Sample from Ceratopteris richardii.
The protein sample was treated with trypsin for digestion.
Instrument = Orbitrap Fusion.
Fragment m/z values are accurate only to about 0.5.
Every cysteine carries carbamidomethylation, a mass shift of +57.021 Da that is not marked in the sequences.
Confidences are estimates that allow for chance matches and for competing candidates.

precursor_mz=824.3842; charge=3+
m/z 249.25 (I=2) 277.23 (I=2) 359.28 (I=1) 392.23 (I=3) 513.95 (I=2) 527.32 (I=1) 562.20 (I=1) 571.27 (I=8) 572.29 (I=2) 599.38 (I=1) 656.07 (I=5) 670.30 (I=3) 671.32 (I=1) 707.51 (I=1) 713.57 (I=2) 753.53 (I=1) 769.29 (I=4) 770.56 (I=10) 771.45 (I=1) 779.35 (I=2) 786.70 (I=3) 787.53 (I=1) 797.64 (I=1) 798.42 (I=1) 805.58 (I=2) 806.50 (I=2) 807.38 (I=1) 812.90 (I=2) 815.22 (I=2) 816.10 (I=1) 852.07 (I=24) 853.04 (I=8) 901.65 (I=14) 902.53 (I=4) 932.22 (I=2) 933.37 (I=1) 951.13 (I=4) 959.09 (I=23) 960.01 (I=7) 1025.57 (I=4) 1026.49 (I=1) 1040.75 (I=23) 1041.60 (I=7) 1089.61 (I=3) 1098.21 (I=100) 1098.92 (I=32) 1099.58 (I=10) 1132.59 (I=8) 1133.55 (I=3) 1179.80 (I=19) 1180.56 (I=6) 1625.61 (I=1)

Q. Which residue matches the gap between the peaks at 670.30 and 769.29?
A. The spacing of 98.99 matches valine (V), whose residue mass is 99.07.

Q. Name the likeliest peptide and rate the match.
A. IYDYDVYNDLGNPDKDPDLAR
Confidence in the match: 0.99

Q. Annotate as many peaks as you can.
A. y19++ at 1098.21; y15++ at 852.07; y17++ at 959.09; y18++ at 1040.75; y20++ at 1179.80; y16++ at 901.65; y14++ at 770.56; y5 at 571.27; y12++ at 656.07; b6 at 769.29; b16++ at 951.13; b3 at 392.23; y20+++ at 786.70; b5 at 670.30; a2 at 249.25; b2 at 277.23; y5 isotope at 572.29; b5 isotope at 671.32

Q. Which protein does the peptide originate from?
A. Lipoxygenase (KP509_04G085100, A0A8T2UYV8), residues 277 to 297.

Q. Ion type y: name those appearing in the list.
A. y5, y12, y14, y15, y16, y17, y18, y19 and y20.

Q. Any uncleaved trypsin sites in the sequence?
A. Cleavage did not occur after K15; the total is 1.